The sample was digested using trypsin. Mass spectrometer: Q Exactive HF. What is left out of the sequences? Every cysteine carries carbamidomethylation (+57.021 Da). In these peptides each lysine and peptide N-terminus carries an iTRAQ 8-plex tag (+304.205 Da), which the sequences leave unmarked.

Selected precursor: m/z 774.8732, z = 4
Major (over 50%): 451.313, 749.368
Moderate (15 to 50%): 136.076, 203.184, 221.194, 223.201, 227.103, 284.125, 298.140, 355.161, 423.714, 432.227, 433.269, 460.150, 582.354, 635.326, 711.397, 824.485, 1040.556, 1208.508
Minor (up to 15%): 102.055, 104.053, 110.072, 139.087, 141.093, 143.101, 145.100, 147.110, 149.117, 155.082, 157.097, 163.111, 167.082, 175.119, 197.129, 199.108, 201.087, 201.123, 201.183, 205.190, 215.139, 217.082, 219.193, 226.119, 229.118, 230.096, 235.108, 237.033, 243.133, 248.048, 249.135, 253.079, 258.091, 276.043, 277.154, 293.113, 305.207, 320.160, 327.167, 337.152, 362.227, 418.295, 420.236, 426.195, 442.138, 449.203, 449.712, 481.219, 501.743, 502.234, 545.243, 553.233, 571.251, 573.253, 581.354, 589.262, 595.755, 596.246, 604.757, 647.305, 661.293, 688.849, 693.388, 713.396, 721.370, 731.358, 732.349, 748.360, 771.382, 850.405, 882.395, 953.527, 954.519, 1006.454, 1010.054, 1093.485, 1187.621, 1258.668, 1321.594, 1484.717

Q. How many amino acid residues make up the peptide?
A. Its length is 23 residues.

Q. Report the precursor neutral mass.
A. 3095.464 Da, found by subtracting 1.00728 from the m/z and multiplying the difference by 4.

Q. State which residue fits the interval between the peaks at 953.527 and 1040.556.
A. Measured gap 87.029 versus residue mass 87.032: a match to serine (S).

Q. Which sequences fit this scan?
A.
- GASDNPCSDIYAGPEAFSEIEMK	99%

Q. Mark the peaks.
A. imm(E) at 102.055, imm(M) at 104.053, imm(Y) at 136.076, int(GP) at 155.082, int(PE-28) at 199.108, int(EA) at 201.087, int(DI-28) at 201.123, int(EI-28) at 215.139, int(SE) at 217.082, int(AGP) at 226.119, int(PE) at 227.103, int(DI) at 229.118, int(PC-28) at 230.096, int(YA) at 235.108, int(EI) at 243.133, int(PC) at 258.091, int(IY) at 277.154, int(GPE) at 284.125, int(PEA) at 298.140, int(AGPE) at 355.161, b1 at 362.227, b2 at 433.269, y1 at 451.313, int(PCSD) at 460.150, y2 at 582.354, b4 at 635.326, y3-18 at 693.388, y3 at 711.397, a5 at 721.370, b5-18 at 731.358, b5-17 at 732.349, b5 at 749.368, y11^2+ at 771.382, y4 at 824.485, y5 at 953.527, b7 at 1006.454, y6 at 1040.556, b8 at 1093.485, y7 at 1187.621, b9 at 1208.508, y8 at 1258.668, b10 at 1321.594